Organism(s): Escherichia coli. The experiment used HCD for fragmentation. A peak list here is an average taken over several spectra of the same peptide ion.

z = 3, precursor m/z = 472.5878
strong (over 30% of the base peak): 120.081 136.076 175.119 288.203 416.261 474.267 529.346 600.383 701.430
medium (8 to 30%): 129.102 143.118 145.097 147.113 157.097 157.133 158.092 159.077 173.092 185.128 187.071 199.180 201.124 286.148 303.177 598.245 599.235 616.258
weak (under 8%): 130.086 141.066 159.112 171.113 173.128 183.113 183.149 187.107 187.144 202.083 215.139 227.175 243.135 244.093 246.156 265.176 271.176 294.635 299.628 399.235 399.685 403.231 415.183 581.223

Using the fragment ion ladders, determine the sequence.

The precursor m/z of 472.5878 at charge 3+ translates to a neutral mass of 1414.742 Da.

From a start of water plus a proton (19.018), the y ions read from the C-terminal end:
y1 175.119: +156.101 = R
y2 303.177: +128.058 = Q
y3 416.261: +113.084 = L/I
y4 529.346: +113.085 = L/I
y5 600.383: +71.037 = A
y6 701.430: +101.047 = T
Intact peptide (MH+) less the final y ion: 714.32 = a gap (residues unknown)

The b ions, taken from the N-terminus, build up from a proton (1.007):
b? 157.097: +156.090 = a gap that could be R, or G + V
b? 415.183: +258.086 = tentatively E + E
b? 616.258: +201.075 = a gap that could be N + S

Given the precursor mass, the b ion at 616.258 and the y ion at 701.430 break bonds that are 99.07 apart: V

These steps get as far as <gap 156.090><gap 258.086><gap 201.075>VTALLQR, leaving the gaps open. Read L as L or I.

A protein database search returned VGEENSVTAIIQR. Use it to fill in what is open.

Gap 156.090 -> VG (156.090)
Gap 258.086 -> EE (258.085)
Gap 201.075 -> NS (201.075)
Its calculated mass is 1414.742 Da, and the precursor gives 1414.742.

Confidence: 99%
Fragment matches: {"y1 +R": 175.119, "y2 +Q": 303.177, "y3 +I": 416.261, "y4 +I": 529.346, "y4^2+": 265.176, "y5 +A": 600.383, "y6 +T": 701.430, "b2 +VG": 157.097, "b4 +EE": 415.183, "b6 +NS": 616.258, "y1-17": 158.092, "y3-17": 399.235, "b6-18": 598.245, "b6-17": 599.235, "a2": 129.102, "int(TA-28)": 145.097, "int(AI-28)": 157.133, "int(GE-28)": 159.077, "int(SV-28)": 159.112, "int(TA)": 173.092, "int(VT-28)": 173.128, "int(VT-18)": 183.113, "int(AI)": 185.128, "int(GE)": 187.071, "int(SV)": 187.107, "int(II-28)": 199.180, "int(VT)": 201.124, "int(NS)": 202.083, "int(II)": 227.175, "int(EN)": 244.093}